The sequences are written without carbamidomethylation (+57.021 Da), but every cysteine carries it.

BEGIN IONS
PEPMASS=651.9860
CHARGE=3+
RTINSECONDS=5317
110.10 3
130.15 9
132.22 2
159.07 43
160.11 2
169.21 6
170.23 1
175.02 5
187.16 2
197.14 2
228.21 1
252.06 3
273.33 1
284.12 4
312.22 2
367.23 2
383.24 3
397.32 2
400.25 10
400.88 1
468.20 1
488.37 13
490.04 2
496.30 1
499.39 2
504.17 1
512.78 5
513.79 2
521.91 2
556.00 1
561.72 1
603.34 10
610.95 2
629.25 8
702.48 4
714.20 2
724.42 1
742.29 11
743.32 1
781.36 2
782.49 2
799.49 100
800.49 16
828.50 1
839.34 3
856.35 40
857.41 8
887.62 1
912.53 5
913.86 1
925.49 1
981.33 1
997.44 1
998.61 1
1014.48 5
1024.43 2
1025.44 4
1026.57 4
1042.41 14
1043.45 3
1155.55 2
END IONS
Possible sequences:
1. HNDFDLNWIPVDAIER (confidence 99%)
Elemental formula: C88H128N24O27
Calculated mass: 1952.9381 Da
Error: -1.0 ppm
Share of listed intensity explained: 79%
Bonds covered: 10 of 15
Measured neutral mass: 1952.936 Da
Stretches of unproven order: H1-N2, F4-D5, A13-R16
Identified fragments:
488.37,y4
603.34,y5
702.48,y6
799.49,y7
912.53,y8
252.06,b2
367.23,b3
629.25,b5
742.29,b6
856.35,b7
1042.41,b8
521.91,b8++
1155.55,b9
839.34,b7-NH3
1025.44,b8-NH3
512.78,b8-H2O++
400.25,y3-NH3 or y7++
159.07,Imm-W
743.32,b6 13C
800.49,y7 13C
857.41,b7 13C
1043.45,b8 13C

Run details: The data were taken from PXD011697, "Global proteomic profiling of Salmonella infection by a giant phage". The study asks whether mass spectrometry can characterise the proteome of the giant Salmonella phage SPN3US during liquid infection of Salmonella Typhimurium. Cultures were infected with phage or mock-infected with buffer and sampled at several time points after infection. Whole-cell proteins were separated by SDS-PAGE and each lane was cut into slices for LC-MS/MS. Conditions of this sample: organism: Salmonella enterica serovar Typhimurium; material: cells; medium: M9CA medium with glucose. Proteins were digested with trypsin. For these measurements the instrument was Orbitrap Fusion Lumos. Expect fragment mass errors of up to 0.5 m/z.